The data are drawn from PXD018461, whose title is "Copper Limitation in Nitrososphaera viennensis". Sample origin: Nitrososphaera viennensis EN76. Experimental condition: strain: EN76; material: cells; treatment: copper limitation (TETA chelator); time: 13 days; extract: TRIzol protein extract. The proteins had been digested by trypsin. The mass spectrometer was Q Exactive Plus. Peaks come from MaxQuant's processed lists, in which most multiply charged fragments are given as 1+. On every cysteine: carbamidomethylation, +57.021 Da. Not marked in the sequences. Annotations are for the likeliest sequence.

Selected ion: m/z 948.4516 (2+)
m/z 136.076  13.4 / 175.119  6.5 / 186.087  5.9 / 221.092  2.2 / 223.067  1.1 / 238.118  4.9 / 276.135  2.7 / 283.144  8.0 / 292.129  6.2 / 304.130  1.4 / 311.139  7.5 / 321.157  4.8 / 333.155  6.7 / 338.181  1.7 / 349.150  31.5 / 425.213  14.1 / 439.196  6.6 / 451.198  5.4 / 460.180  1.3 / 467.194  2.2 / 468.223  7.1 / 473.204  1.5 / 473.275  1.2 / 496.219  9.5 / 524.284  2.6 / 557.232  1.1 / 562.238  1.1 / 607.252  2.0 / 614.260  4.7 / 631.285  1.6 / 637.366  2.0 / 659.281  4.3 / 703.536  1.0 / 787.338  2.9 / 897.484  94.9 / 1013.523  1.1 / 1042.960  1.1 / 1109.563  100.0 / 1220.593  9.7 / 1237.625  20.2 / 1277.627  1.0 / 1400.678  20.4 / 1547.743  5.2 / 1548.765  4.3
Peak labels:
- 175.12: y1
- 338.18: y2
- 425.21: y3
- 524.28: y4
- 637.37: y5
- 897.48: y7
- 1109.56: y9
- 1237.63: y10
- 1400.68: y11
- 1547.74: y12
- 221.09: b2
- 349.15: b3
- 496.22: b4
- 659.28: b5
- 787.34: b6
- 1220.59: y10-17
- 321.16: a3
- 468.22: a4
- 631.29: a5
- 186.09: int GQ
- 276.14: int QF
- 283.14: int FY-28
- 292.13: int YQ
- 311.14: int FY
- 333.16: int GQF
- 439.20: int QFY
- 473.20: int PDPY
- 473.28: int PYLV
- 136.08: Imm-Y
Match: YGQFYQPDPYLVSYR
Confidence in the match: near certain, 99%
Formula: C91H122N20O25 | Species: Nitrososphaera viennensis | Observed mass: 1894.889 Da